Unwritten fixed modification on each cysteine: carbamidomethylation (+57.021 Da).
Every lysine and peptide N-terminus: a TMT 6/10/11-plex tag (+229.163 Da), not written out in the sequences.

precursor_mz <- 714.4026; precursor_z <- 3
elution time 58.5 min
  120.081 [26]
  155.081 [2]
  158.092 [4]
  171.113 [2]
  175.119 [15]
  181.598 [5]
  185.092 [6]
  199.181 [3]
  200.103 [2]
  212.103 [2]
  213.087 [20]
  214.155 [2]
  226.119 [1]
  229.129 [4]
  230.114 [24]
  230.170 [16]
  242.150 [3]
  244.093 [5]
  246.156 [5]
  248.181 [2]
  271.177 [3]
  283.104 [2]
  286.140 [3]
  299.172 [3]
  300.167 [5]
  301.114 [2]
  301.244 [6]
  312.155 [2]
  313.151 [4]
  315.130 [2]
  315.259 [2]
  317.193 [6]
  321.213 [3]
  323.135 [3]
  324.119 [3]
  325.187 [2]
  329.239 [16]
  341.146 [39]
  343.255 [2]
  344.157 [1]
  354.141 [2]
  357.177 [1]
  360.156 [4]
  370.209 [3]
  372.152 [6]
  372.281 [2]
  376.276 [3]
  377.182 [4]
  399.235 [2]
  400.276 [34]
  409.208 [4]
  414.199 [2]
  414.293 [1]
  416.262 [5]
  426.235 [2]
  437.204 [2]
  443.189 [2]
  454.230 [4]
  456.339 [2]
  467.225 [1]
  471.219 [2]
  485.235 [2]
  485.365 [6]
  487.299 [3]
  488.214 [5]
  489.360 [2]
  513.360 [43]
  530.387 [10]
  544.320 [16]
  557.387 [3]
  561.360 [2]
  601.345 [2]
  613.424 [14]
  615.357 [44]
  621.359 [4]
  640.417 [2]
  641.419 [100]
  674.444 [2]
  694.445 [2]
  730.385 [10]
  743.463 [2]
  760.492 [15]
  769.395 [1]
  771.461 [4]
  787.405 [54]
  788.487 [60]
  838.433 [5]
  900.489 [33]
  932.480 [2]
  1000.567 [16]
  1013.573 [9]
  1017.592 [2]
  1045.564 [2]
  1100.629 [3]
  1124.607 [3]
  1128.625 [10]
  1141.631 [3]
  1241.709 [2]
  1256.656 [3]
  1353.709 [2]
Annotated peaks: {"120.081": "immonium F", "158.092": "y1-NH3", "171.113": "internal-LG", "175.119": "y1", "185.092": "internal-PD-CO", "200.103": "internal-AGA", "213.087": "internal-PD", "214.155": "internal-LQ-CO", "229.129": "y2-NH3", "230.170": "tag ion", "242.150": "internal-LQ", "244.093": "internal-DQ", "246.156": "y2", "286.140": "internal-LGD", "299.172": "internal-AGAV", "300.167": "y3-NH3", "301.114": "internal-GDAG", "301.244": "a1", "315.130": "internal-DAGA", "317.193": "y3", "329.239": "b1", "341.146": "internal-PDQ", "357.177": "internal-DQL", "360.156": "internal-FPD", "372.281": "a2", "399.235": "y4-NH3", "400.276": "b2", "416.262": "y4", "454.230": "internal-PDQL", "485.365": "a3", "487.299": "y5", "488.214": "internal-QFPD", "513.360": "b3", "544.320": "y6", "613.424": "a4", "615.357": "y7", "641.419": "b4", "730.385": "y8", "760.492": "a5", "769.395": "y9-H2O", "771.461": "b5-NH3", "787.405": "y9", "788.487": "b5", "900.489": "y10", "1000.567": "b7", "1013.573": "y11", "1100.629": "a8", "1124.607": "y12-NH3", "1128.625": "b8", "1141.631": "y12", "1241.709": "b9", "1256.656": "y13", "1353.709": "y14"}
First choice: VALQFPDQLLGDAGAVAAR [high, 99%]
Mods: only the fixed ones
Molecular formula: C93[13C]4H158N25[15N]O28
Monoisotopic mass: 2140.1843 Da
Mass error: +0.8 ppm
Explained intensity: 83%
Cleavages seen: 18 of 18
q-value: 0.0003

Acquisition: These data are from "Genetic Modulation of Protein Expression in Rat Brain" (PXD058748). The biological source of the sample is Rattus norvegicus. The sample: material: whole brain. enzyme=trypsin. Peptides were fragmented with HCD and the spectra were recorded on Orbitrap Fusion.